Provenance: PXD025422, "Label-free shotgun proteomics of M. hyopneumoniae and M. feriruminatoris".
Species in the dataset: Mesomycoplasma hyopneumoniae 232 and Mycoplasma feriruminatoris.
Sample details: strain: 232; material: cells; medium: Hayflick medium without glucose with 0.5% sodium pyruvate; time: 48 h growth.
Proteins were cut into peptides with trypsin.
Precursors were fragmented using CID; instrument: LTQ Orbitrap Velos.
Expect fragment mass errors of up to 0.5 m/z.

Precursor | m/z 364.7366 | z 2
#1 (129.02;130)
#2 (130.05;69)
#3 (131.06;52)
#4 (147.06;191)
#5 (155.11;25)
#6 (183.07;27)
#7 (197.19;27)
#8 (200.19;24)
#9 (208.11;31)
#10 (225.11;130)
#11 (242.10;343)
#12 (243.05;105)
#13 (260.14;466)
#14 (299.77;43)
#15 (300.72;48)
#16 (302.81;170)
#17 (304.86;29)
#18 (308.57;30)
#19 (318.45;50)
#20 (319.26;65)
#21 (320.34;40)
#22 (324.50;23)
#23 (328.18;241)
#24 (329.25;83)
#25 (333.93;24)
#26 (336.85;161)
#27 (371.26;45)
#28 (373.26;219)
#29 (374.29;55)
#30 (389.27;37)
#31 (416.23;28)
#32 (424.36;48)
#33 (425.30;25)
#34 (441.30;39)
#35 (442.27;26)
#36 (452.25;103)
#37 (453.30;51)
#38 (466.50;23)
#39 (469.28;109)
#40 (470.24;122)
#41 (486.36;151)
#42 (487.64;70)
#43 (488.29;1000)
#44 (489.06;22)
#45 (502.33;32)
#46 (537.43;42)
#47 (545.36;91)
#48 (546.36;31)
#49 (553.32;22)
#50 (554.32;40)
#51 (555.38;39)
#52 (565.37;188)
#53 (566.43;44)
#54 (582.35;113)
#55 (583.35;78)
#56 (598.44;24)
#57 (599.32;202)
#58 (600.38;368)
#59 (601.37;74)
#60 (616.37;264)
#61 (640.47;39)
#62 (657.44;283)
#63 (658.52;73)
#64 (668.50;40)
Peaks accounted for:
- 147.06: y(1) +K
- 260.14: y(2) +L
- 373.26: y(3) +L
- 486.36: y(4) +I
- 600.38: y(5) +N
- 657.44: y(6) +G
- 129.02: b(2) +AG
- 243.05: b(3) +N
- 469.28: b(5) +IL
- 582.35: b(6) +L
- 242.10: y(2)-18
- 225.11: b(3)-18
- 452.25: b(5)-17
- 565.37: b(6)-17
- 328.18: a(4)
- 441.30: a(5)
- 374.29: y(3) M+1
- 566.43: b(6)-17 M+1
- 601.37: y(5) M+1
- 658.52: y(6) M+1
Best match: AGNILLK, firm
Modified residues: none
Mass error: -0.8 ppm
Bonds covered: 6 of 6
Protein: ABC3 transporter permease C-terminal domain-containing protein (mhp452, Q600K3)
Species: Mesomycoplasma hyopneumoniae
Neutral mass: 727.459 Da